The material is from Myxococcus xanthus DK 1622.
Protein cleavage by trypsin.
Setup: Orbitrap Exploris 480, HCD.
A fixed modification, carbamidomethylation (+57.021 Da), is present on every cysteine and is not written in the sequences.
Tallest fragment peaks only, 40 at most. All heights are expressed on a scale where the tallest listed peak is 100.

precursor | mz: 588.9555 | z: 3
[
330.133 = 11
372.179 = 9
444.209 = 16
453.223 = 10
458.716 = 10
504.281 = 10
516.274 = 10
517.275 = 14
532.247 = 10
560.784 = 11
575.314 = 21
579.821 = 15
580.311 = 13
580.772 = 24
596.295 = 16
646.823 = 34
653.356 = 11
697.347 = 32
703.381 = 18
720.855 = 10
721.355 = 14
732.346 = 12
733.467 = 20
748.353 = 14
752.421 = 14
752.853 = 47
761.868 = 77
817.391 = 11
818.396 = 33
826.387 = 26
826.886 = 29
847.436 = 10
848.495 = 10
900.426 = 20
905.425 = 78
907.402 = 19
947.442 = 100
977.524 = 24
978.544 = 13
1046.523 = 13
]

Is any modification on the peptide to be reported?
No modifications to list.

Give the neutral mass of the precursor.
Neutral mass: 1763.845 Da; formula: (m/z − 1.00728) × 3.

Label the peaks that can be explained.
y4+ = 516.274, y7+ +PYE = 905.425, y7++ = 453.223, y8++ +K = 517.275, y10++ +AS = 596.295, y11++ +T = 646.823, y12++ +T = 697.347, y13++ +E = 761.868, y14++ +E = 826.387, b3+ +LEE = 372.179, b7+ = 732.346, b10++ +KPY = 560.784, y7-H2O++ = 444.209, y13-H2O++ = 752.853, y14-H2O++ = 817.391, y14++ 13C = 826.886

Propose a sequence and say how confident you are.
LEETTASKPYEGFHR (confidence 99%)

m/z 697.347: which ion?
That's y12++ at m/z 697.347, in other words the last 12 residues (TTASKPYEGFHR), charge 2+.

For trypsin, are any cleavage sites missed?
It has none.

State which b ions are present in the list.
b3, b7 and b10.

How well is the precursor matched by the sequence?
The m/z should be 588.9566 in theory, so the error is -1.8 ppm.